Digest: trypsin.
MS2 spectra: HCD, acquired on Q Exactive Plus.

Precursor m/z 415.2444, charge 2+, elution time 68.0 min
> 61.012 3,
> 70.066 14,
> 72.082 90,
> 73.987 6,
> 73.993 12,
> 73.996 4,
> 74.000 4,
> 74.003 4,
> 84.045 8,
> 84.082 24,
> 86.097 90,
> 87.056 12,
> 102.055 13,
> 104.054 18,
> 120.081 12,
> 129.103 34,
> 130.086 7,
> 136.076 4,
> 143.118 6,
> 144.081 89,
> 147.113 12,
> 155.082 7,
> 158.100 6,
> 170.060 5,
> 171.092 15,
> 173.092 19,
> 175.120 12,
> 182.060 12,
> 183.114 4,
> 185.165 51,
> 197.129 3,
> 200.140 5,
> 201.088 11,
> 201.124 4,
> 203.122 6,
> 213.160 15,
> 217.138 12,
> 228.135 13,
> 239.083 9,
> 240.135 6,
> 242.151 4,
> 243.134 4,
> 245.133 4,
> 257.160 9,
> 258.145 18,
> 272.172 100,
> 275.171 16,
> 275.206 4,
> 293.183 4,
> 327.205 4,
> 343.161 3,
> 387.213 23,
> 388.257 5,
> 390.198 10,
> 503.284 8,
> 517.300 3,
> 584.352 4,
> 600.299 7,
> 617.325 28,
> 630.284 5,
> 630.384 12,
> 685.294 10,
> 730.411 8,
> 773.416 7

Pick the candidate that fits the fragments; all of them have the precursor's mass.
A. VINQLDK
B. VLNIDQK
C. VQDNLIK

B (VLNIDQK).

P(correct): 0.99
Fragment ions: 86.10 L/I immonium | 72.08 V immonium | 185.17 a2 | 129.10 y1-H2O | 617.33 y5 | 84.08 K-NH3 immonium | 258.15 y2-NH3 | 275.17 y2 | 213.16 b2 | 147.11 y1 | 87.06 N immonium | 390.20 y3 | 257.16 y2-H2O | 730.41 y6 | 503.28 y4 | 84.05 Q-NH3 immonium | 600.30 y5-NH3 | 130.09 y1-NH3 | 327.21 b3 | 343.16 int NID